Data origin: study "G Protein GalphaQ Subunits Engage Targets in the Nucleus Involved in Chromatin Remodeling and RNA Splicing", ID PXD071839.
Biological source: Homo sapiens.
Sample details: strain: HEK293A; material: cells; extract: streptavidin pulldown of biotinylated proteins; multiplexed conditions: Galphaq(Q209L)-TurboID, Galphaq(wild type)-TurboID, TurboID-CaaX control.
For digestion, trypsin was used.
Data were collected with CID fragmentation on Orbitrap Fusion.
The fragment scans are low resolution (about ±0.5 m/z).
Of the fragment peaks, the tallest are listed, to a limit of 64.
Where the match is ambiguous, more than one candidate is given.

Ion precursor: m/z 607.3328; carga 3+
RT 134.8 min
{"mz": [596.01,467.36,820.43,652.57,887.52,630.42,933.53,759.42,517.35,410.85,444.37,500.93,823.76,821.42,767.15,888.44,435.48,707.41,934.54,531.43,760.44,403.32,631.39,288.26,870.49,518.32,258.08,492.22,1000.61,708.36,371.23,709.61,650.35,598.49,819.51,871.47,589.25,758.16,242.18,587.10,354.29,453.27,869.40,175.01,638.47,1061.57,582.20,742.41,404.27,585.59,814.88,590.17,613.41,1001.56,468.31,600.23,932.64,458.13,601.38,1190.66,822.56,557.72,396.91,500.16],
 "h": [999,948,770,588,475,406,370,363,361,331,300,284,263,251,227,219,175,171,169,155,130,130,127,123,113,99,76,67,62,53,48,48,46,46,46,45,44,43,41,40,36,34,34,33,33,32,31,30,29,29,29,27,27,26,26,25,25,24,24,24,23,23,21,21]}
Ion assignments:
* 288.26 = y2
* 403.32 = y3
* 404.27 = y3 isotope
* 410.85 = b5^2+
* 435.48 = y7-18^2+
* 444.37 = y7^2+
* 467.36 = b6^2+
* 500.93 = y8^2+
* 517.35 = y4
* 518.32 = y4 isotope
* 531.43 = b7^2+
* 596.01 = b8^2+
* 613.41 = y5-17
* 630.42 = y5
* 631.39 = y5 isotope
* 650.35 = b3
* 652.57 = b9^2+
* 707.41 = b4
* 708.36 = b4 isotope
* 742.41 = y6-17
* 759.42 = y6
* 760.44 = y6 isotope
* 767.15 = b11^2+
* 820.43 = b5
* 821.42 = b5 isotope
* 823.76 = b12^2+
* 870.49 = y7-17
* 871.47 = y7-17 isotope
* 887.52 = y7
* 888.44 = y7 isotope
* 933.53 = b6
* 934.54 = b6 isotope
* 1000.61 = y8
* 1001.56 = y8 isotope
* 1061.57 = b7
* 1190.66 = b8
Peptide candidates:
1. [TMTpro]-DTEGLIQEINDLR: 99%
Modified residues: a TMTpro tag on the N-terminus; Calculated mass: 1818.9648 Da; Mass error: +6.5 ppm; Explained intensity: 90%; Bonds covered: 10 of 12; Protein match: Liprin-beta-1 (PPFIBP1, Q86W92); Location: 199-211; Taxon: Homo sapiens; Observed mass: 1818.977 Da; Residues the ladder does not order: D1-E3